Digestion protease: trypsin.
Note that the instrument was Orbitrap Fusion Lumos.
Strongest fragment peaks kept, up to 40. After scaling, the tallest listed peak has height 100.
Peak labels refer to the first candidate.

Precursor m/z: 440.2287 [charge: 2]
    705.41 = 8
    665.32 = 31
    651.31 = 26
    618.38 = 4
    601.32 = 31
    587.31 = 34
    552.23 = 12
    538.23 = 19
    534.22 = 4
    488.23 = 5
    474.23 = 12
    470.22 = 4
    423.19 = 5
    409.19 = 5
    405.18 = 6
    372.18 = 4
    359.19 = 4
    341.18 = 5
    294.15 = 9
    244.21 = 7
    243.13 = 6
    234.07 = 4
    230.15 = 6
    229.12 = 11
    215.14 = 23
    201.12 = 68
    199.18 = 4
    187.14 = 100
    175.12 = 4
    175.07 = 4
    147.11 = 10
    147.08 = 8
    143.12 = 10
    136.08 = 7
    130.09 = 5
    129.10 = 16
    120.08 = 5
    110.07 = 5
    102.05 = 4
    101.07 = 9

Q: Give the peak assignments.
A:
| m/z | ion |
|---|---|
| 147.11 | y(1) +K |
| 294.15 | y(2) +M(ox) |
| 423.19 | y(3) +E |
| 552.23 | y(4) +E |
| 665.32 | y(5) +L |
| 215.14 | b(2) +TL |
| 129.10 | y(1)-H2O |
| 130.09 | y(1)-NH3 |
| 230.15 | y(2)-CH4SO |
| 359.19 | y(3)-CH4SO |
| 405.18 | y(3)-H2O |
| 488.23 | y(4)-CH4SO |
| 534.22 | y(4)-H2O |
| 601.32 | y(5)-CH4SO |
| 187.14 | a(2) |
| 372.18 | int(LEE) |
| 102.05 | imm(E) |

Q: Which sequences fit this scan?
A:
1. TLLEEM(ox)K (secure)

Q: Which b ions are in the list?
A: b2.

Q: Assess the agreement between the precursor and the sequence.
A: From the calculated m/z, 440.2282, an error of +1.1 ppm follows.

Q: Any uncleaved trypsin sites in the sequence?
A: The peptide contains none.